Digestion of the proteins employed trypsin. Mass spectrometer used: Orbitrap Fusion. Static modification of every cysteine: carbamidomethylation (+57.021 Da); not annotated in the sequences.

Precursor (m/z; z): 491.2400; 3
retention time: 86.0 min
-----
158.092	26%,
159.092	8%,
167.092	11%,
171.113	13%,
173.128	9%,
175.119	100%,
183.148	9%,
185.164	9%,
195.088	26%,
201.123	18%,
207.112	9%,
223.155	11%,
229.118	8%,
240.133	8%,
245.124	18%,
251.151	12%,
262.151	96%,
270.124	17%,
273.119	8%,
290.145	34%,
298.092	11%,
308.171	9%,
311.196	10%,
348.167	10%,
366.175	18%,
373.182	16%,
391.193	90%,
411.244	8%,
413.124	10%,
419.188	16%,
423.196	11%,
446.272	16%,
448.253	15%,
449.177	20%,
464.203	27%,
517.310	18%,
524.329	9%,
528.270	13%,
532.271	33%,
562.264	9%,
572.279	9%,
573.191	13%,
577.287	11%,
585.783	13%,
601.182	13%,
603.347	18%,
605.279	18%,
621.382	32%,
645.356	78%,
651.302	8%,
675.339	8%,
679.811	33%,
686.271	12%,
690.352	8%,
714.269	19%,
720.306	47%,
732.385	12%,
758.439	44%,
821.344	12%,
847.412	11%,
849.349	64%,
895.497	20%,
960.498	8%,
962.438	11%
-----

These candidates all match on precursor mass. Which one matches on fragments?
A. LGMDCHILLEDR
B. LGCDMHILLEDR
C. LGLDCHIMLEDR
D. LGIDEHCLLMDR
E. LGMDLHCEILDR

The peptide is LGMDCHILLEDR (A). How many b and y ions match? 14 for A, 12 for B, 7 for C, 6 for D and 8 for E.

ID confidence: near certain, 99%
Explained peaks: 175.119 y1, 290.145 y2, 419.188 y3, 532.271 y4, 645.356 y5, 758.439 y6, 895.497 y7, 448.253 y7^2+, 528.270 y8^2+, 585.783 y9^2+, 651.302 y10^2+, 679.811 y11^2+, 171.113 b2, 714.269 b6, 158.092 y1-17, 273.119 y2-17, 686.271 a6, 413.124 internal-DCH
Further peaks fit a co-eluting peptide: EWGHIDEIVESR, 3+, precursor 490.57. Ions: 262.151 y2, 391.193 y3, 603.347 y5, 732.385 y6, 847.412 y7, 960.498 y8